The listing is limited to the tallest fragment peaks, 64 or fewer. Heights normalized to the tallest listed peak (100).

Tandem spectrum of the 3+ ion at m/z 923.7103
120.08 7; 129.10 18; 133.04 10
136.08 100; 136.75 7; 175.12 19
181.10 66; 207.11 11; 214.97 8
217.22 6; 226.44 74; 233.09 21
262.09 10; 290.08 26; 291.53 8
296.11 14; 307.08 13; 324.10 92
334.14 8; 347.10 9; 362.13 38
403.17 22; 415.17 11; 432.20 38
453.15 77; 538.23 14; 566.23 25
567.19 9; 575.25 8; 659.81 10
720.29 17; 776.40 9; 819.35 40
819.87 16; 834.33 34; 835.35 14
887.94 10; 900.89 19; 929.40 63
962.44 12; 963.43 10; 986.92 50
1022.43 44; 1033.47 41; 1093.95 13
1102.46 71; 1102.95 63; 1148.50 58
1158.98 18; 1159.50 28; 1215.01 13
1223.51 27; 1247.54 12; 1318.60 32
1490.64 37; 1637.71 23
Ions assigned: 136.08 -> immonium Y, 324.10 -> b2, 453.15 -> b3, 1102.46 -> y19^2+, 929.40 -> y16^2+, 1148.50 -> y9, 986.92 -> y17^2+, 1022.43 -> y18^2+, 1033.47 -> y8, 819.35 -> y14^2+, 432.20 -> y3, 1490.64 -> y13, 834.33 -> y6, 1318.60 -> y11, 1223.51 -> y21^2+, 290.08 -> internal-C(+57.02)E, 566.23 -> b4, 1637.71 -> y14, 403.17 -> internal-C(+57.02)EL, 900.89 -> y15^2+, 175.12 -> y1, 1158.98 -> y20^2+, 720.29 -> y5, 538.23 -> a4, 296.11 -> a2, 1215.01 -> y21-NH3^2+, 1093.95 -> y19-NH3^2+, 962.44 -> y7, 1247.54 -> y10, 415.17 -> y3-NH3, 659.81 -> y11^2+, 133.04 -> immonium C(cam), 262.09 -> internal-C(+57.02)E-CO, 347.10 -> internal-C(+57.02)AD, 120.08 -> immonium F
Call: YC(+57.02)ELC(+57.02)ADGYFGDAVDAKNC(+57.02)QPC(+57.02)R, probability 0.99
Modified residues: carbamidomethylation on C2, carbamidomethylation on C5, carbamidomethylation on C19 and carbamidomethylation on C22
Molecular formula: C114H169N33O40S4
Monoisotopic mass: 2768.1087 Da
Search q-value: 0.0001
Protein match: Laminin subunit alpha-2 (LAMA2, P24043)
Neutral mass: 2768.109 Da

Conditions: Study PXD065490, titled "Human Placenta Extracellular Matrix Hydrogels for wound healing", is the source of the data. In terms of species, the sample is from Homo sapiens. The sample: material: decellularized placental extracellular matrix. Proteins were subjected to digestion with trypsin. Tandem mass spectra were obtained on Orbitrap Exploris 480.